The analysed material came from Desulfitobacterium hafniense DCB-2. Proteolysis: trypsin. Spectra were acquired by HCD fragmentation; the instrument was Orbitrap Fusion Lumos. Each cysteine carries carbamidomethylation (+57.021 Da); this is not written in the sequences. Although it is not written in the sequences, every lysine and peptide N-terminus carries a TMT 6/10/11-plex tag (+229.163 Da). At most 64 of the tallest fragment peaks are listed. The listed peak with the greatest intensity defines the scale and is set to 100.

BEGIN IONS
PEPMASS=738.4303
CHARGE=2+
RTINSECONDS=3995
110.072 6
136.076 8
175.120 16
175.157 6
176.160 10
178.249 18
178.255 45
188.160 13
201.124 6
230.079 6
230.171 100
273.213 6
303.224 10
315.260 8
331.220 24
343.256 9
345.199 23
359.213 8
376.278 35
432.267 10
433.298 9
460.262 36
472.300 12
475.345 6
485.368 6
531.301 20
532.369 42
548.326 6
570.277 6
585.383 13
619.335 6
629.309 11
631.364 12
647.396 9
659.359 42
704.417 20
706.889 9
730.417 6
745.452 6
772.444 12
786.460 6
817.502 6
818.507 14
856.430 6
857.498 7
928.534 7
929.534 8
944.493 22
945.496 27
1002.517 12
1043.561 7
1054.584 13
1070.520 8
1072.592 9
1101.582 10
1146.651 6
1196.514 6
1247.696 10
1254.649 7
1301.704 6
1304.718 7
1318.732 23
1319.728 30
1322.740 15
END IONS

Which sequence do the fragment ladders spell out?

A neutral mass of 1474.846 Da follows from the precursor at m/z 738.4303 with charge 2+.

y series, reading in from the C-terminus, initial value water plus a proton (19.018):
y1 376.278: +357.260 = K(+229.16)
y2 475.345: +99.067 = V
y3 532.369: +57.024 = G
y4 647.396: +115.027 = D
y5 704.417: +57.021 = G
y6 817.502: +113.085 = L/I
Beyond the last y ion, up to the whole peptide (MH+): 658.35 = an unassigned stretch

Reading the b ions from the N-terminus, with a proton (1.007) as the start:
b1 331.220: +330.213 = T with the terminal +229.16
b2 460.262: +129.042 = E
b3 531.301: +71.039 = A
b4 659.359: +128.058 = Q
b5 772.444: +113.085 = L/I
b7 944.493: +172.049 = a gap that may be D + G (this step gives no order)
Difference between MH+ less water and the last b ion: 513.35 = a gap that may be K(+229.16) + R (this step gives no order)

TEAQIGDGVK matches; calculated mass 1474.840 Da. The ladders do not distinguish L from I.

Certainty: very high, 99%
Fragment annotation: 230.171 [whole tag] | 659.359 [b4] | 532.369 [y3] | 460.262 [b2] | 376.278 [y1] | 331.220 [b1] | 944.493 [b7] | 531.301 [b3] | 704.417 [y5] | 772.444 [b5] | 631.364 [a4] | 432.267 [a2] | 303.224 [a1] | 647.396 [y4] | 929.534 [y7-17 iso1] | 928.534 [y7-17] | 817.502 [y6] | 230.079 [GDG internal] | 475.345 [y2]